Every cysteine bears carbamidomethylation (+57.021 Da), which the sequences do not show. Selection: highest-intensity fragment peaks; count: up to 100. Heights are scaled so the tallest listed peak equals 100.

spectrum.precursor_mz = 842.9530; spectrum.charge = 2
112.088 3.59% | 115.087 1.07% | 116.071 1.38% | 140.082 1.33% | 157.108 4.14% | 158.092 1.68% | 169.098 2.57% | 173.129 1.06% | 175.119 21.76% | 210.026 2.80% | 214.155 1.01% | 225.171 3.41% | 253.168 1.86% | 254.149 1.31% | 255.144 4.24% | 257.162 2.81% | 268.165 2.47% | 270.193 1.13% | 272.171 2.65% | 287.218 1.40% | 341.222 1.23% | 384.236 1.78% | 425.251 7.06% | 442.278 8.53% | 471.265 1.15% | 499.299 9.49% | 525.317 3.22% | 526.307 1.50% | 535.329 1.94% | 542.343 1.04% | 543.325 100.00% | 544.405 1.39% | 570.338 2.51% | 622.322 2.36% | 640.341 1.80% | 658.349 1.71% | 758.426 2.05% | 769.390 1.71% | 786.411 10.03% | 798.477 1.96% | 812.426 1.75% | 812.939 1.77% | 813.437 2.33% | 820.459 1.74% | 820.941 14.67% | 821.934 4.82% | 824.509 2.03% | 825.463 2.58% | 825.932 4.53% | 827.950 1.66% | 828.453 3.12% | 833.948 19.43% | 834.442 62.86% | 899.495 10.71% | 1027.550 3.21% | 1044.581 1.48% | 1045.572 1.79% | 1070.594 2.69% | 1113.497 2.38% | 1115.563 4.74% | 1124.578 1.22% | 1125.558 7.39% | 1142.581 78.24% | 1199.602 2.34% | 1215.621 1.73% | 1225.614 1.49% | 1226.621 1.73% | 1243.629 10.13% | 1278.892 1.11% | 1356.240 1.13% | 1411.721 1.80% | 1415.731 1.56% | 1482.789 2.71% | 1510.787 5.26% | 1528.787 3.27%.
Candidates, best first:
  RLNSVSELQDTPAVR | very high, 99%
Modified residues: none
Theoretical neutral mass: 1683.8904 Da
Precursor error: +0.6 ppm
Share of listed intensity explained: 80%
Backbone bonds with an ion: 12 of 14
From protein: Large ribosomal subunit protein uL30 (rpmD, Q2SU45)
Protein's organism: Burkholderia thailandensis
Measured neutral mass: 1683.891 Da
Peak identities: 112.088 (immonium R-NH3), 157.108 (y1-H2O), 158.092 (y1-NH3), 169.098 (internal PA), 175.119 (y1), 253.168 (b2-NH3), 257.162 (y2-NH3), 268.165 (internal PAV), 270.193 (b2), 384.236 (b3), 425.251 (y4-NH3), 442.278 (y4), 471.265 (b4), 525.317 (y5-H2O), 542.343 (a5), 543.325 (y5), 570.338 (b5), 622.322 (b11(2+)), 640.341 (b6-NH3), 658.349 (y6), 769.390 (b7-NH3), 786.411 (b7), 833.948 (precursor-H2O(2+)), 834.442 (precursor-NH3(2+)), 899.495 (b8), 1027.550 (b9), 1115.563 (y10), 1124.578 (b10-H2O), 1125.558 (b10-NH3), 1142.581 (b10), 1225.614 (b11-H2O), 1226.621 (b11-H2O M+1), 1243.629 (b11), 1411.721 (b13), 1482.789 (a14), 1510.787 (b14), 1528.787 (y14)

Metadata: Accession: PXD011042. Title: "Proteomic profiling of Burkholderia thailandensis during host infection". Organisms in this study: Homo sapiens and Burkholderia thailandensis. Experimental condition: extract: total lysate (input); fraction: gel band 10. enzyme=trypsin. Data acquired on Q Exactive.